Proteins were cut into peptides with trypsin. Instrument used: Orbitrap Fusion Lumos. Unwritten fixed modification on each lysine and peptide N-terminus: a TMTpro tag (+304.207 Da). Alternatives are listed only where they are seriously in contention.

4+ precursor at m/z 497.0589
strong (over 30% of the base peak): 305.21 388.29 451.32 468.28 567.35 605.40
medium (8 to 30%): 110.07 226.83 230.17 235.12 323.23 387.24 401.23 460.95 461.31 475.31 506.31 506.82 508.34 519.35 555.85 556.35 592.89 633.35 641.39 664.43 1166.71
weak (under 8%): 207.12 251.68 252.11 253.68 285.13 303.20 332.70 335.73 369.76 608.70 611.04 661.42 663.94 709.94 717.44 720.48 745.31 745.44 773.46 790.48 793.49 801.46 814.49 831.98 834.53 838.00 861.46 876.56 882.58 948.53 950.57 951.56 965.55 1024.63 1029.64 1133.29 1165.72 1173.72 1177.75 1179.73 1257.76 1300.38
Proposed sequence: YVPHFKPGK [0.99]
PTMs: only the fixed ones
Molecular formula: C77[13C]21H152N16[15N]6O20
Share of listed intensity explained: 55%
Bonds covered: 8 of 8
Observed mass: 1984.206 Da
Residues whose order the peaks leave open: none
Peak annotations:
- imm H, 110.07
- internal PH-CO, 207.12
- internal PH, 235.12
- internal HF, 285.13
- y3++, 303.20
- intact tag, 305.21
- b4++, 401.23
- y1, 451.32
- b6+++, 460.95
- b1, 468.28
- y2, 508.34
- y4++, 519.35
- b2, 567.35
- y5++, 592.89
- y3, 605.40
- y6++, 661.42
- y7++, 709.94
- internal HFK, 717.44
- a4, 773.46
- b4, 801.46
- internal PHFK, 814.49
- b5, 948.53